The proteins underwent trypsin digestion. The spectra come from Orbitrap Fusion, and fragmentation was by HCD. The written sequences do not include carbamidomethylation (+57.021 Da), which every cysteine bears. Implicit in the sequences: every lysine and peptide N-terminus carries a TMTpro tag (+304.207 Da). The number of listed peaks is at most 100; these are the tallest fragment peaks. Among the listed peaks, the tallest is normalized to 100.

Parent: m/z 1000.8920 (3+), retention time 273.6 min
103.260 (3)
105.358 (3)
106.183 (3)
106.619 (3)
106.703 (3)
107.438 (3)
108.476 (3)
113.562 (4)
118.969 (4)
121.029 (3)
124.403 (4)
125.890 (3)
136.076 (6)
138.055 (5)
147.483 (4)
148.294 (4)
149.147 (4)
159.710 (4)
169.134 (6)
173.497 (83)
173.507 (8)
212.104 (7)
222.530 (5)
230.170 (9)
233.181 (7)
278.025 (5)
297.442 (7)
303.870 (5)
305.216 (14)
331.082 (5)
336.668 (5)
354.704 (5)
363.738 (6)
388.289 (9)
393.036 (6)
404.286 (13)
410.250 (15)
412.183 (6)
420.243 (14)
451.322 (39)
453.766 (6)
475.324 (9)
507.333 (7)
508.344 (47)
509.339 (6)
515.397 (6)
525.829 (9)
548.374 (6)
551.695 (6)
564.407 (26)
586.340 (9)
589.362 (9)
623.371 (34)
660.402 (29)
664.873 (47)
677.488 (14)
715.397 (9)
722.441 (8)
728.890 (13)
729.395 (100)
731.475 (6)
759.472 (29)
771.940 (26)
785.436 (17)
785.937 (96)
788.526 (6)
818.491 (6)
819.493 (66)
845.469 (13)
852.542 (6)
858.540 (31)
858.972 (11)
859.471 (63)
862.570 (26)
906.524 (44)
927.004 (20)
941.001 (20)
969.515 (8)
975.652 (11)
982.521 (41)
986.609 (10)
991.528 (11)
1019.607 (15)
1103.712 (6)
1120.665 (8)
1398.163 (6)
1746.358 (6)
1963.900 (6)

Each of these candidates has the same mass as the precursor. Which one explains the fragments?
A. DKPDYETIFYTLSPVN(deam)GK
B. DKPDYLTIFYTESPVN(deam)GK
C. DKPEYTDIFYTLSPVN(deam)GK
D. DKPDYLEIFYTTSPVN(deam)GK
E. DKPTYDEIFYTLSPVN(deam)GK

(E)
Matches (b and y ions) = 17 for A, 10 for B, 17 for C, 10 for D and 19 for E.

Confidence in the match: high
Ions assigned:
| m/z | ion |
|---|---|
| 136.076 | imm. Y |
| 305.216 | cleaved tag |
| 410.250 | y5(2+) |
| 420.243 | b1 |
| 451.322 | y1 |
| 453.766 | y6(2+) |
| 508.344 | y2 |
| 525.829 | b4(2+) |
| 623.371 | y3 |
| 664.873 | b6(2+) |
| 722.441 | y4 |
| 729.395 | b7(2+) |
| 785.937 | b8(2+) |
| 819.493 | y5 |
| 852.542 | b2 |
| 859.471 | b9(2+) |
| 906.524 | y6 |
| 941.001 | b10(2+) |
| 982.521 | b11-H2O(2+) |
| 991.528 | b11(2+) |
| 1019.607 | y7 |
| 1120.665 | y8 |